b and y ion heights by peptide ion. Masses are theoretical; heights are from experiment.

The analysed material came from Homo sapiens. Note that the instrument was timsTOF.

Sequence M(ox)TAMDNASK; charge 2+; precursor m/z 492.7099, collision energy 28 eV
234.14,50.0% y2
249.09,43.6% b2
305.18,36.7% y3
320.13,29.2% b3
419.22,45.8% y4
534.25,21.3% y5
665.29,65.4% y6
736.33,90.4% y7
837.38,100.0% y8

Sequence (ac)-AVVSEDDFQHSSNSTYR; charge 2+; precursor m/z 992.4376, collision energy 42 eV
312.19,50.6% b3
399.22,67.5% b4
640.30,79.2% y5
727.34,100.0% y6
758.32,70.1% b7
814.37,55.9% y7
1033.45,94.8% b9
1079.49,61.0% y9
1341.58,92.2% y11

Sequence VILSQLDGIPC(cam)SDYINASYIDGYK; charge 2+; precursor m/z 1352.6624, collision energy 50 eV
326.24,49.5% b3
367.20,49.1% y3
413.28,16.8% b4
482.22,29.4% y4
541.33,25.7% b5
595.31,36.0% y5
654.42,46.7% b6
758.37,16.4% y6
769.45,59.3% b7
826.47,33.2% b8
845.40,18.2% y7
916.44,21.5% y8
939.55,100.0% b9
1030.48,37.4% y9
1196.63,13.1% b11
1283.67,34.1% b12
1306.63,15.9% y11
1421.66,18.7% y12
1508.69,15.9% y13

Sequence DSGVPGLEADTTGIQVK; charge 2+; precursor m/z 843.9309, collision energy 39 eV
260.09,30.5% b3
359.16,30.5% b4
487.32,29.7% y4
544.35,100.0% y5
626.31,48.3% b7
746.44,20.3% y7
755.36,76.3% b8
932.50,39.0% y9
941.42,51.7% b10
1061.55,21.2% y10
1231.65,52.5% y12
1328.71,37.3% y13

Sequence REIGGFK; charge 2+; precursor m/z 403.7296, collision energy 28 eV
294.18,15.7% y2
399.24,45.9% b3
408.22,11.7% y4
513.28,100.0% b5
650.35,18.8% y6
660.35,34.7% b6

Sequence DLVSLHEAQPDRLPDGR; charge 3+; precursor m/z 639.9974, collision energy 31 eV
229.12,72.4% b2
232.14,60.7% y2
357.21,32.4% y6^2
415.22,42.7% b4
463.25,71.0% y8^2
527.28,49.0% y9^2
528.30,38.6% b5
557.30,70.4% y5
562.79,82.1% y10^2
627.32,88.3% y11^2
665.36,41.4% b6
681.34,83.4% b12^2
695.84,100.0% y12^2
737.89,90.3% b13^2
752.39,83.4% y13^2
786.41,42.7% b14^2
794.40,44.8% b7
795.90,79.3% y14^2
843.93,71.7% b15^2
845.44,100.0% y15^2
865.44,21.4% b8
925.48,46.9% y8

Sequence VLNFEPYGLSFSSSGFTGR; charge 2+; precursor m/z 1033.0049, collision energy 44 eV
232.14,58.0% y2
474.27,52.9% b4
537.28,55.8% y5
603.31,100.0% b5
624.31,21.0% y6
700.37,92.0% b6
711.34,63.0% y7
798.37,55.1% y8
863.43,18.1% b7
920.45,39.1% b8
945.44,65.2% y9
1032.47,63.8% y10
1033.54,34.8% b9
1145.56,42.0% y11
1267.64,47.8% b11
1462.70,41.3% y14

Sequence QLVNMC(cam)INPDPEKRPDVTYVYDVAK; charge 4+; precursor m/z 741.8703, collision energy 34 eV
218.15,53.7% y2
317.22,36.0% y3
341.22,100.0% b3
479.75,19.8% y8^2
586.30,39.7% b5
694.38,37.2% y6
746.33,15.3% b6
777.42,33.1% y13^2
859.42,16.9% b7
890.47,48.3% y15^2
958.49,32.6% y8
973.46,37.2% b8
996.51,45.9% y17^2
1053.53,44.2% y18^2
1057.56,19.0% y9
1070.51,23.1% b9
1110.07,37.6% y19^2

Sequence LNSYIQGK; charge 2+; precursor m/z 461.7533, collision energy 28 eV
228.13,21.2% b2
315.17,24.6% b3
332.19,35.9% y3
445.28,41.9% y4
478.23,7.0% b4
608.34,34.7% y5
695.37,100.0% y6
719.37,13.3% b6
776.39,32.8% b7
809.42,61.9% y7

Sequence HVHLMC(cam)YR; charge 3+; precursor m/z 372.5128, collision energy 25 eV
237.13,50.0% b2
338.18,85.2% y2
487.28,83.6% b4
498.21,58.6% y3
618.32,39.1% b5
629.25,100.0% y4
742.34,65.6% y5

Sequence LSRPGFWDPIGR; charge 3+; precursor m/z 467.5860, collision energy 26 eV
345.22,50.8% y3
357.22,100.0% b3
422.73,93.8% b7^2
442.28,54.6% y4
480.24,98.4% b8^2
511.30,51.6% b5
557.30,60.8% y5
644.33,69.2% y11^2
658.37,51.6% b6
743.38,59.2% y6
844.45,46.1% b7
947.47,26.9% y8
959.47,50.0% b8

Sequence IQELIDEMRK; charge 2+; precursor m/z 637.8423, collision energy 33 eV
242.15,61.8% b2
371.19,100.0% b3
597.36,80.1% b5
678.32,42.7% y5
791.41,50.7% y6
904.49,61.8% y7
1033.53,44.8% y8

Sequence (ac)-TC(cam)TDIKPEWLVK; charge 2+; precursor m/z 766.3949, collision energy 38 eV
246.18,60.7% y2
359.27,16.8% y3
520.17,31.2% b4
545.34,100.0% y4
633.25,48.6% b5
771.44,67.6% y6
899.53,46.8% y7
1012.62,41.6% y8
1127.65,64.2% y9
1173.52,48.6% b9
1228.69,31.2% y10

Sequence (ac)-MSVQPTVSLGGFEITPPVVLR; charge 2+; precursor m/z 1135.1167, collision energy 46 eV
360.16,51.7% b3
387.27,49.8% y3
488.22,55.6% b4
585.27,30.4% b5
680.45,100.0% y6
686.32,28.0% b6
781.49,48.8% y7
785.39,34.8% b7
872.42,15.0% b8
894.58,42.0% y8
985.50,29.5% b9
1023.62,44.0% y9
1042.52,15.9% b10
1099.55,21.3% b11
1227.71,13.0% y11
1284.73,30.0% y12
1375.66,28.0% b13
1484.85,25.1% y14
1589.79,20.8% b15